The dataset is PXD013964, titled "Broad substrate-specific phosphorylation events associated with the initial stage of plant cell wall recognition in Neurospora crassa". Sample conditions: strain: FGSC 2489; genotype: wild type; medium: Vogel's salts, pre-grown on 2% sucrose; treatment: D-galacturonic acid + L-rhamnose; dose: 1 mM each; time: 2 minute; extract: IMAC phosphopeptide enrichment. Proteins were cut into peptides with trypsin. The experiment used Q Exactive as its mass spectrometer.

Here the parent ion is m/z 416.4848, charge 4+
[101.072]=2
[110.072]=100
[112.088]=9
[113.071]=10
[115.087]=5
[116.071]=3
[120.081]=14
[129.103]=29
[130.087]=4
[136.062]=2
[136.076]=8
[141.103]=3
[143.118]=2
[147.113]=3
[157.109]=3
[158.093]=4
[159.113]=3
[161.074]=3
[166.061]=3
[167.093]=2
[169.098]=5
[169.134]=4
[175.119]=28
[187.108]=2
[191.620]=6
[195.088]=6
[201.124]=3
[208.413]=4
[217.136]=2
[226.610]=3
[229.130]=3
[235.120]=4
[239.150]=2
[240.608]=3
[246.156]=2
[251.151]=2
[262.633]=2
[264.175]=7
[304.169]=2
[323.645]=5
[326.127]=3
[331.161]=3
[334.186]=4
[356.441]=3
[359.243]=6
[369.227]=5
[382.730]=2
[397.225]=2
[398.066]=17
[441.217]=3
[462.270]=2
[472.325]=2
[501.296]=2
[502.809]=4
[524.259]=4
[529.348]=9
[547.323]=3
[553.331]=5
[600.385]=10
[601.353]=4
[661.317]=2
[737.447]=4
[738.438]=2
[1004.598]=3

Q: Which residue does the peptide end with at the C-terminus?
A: Arginine (R)

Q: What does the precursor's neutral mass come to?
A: A neutral mass of 1661.910 Da follows from (m/z − 1.00728) × 4.

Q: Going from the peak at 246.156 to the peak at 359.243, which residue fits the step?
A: Difference 113.087, in line with leucine or isoleucine (L/I) (residue mass 113.084).

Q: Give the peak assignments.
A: 175.12 is y1 +R, 246.16 is y2 +A, 359.24 is y3 +L, 472.33 is y4 +I, 529.35 is y5 +G, 600.39 is y6 +A, 737.45 is y7 +H, 369.23 is y7^2, 1004.60 is y10 +PAV, 502.81 is y10^2, 157.11 is y1-18, 158.09 is y1-17, 229.13 is y2-17, 547.32 is b11-98^2, 141.10 is PA-28 internal, 169.10 is PA internal, 235.12 is HP internal, 251.15 is LH internal, 110.07 is imm. H, 112.09 is imm. R-17

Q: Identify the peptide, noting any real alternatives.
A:
1. VKT(ph)LHPAVHAGILAR 0.99

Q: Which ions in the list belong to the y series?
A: y1, y2, y3, y4, y5, y6, y7 and y10.

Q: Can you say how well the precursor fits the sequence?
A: Compared with the calculated m/z (416.4855), the error amounts to -1.8 ppm.

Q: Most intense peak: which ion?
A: Peak m/z 110.072 -> imm. H: the immonium ion of histidine.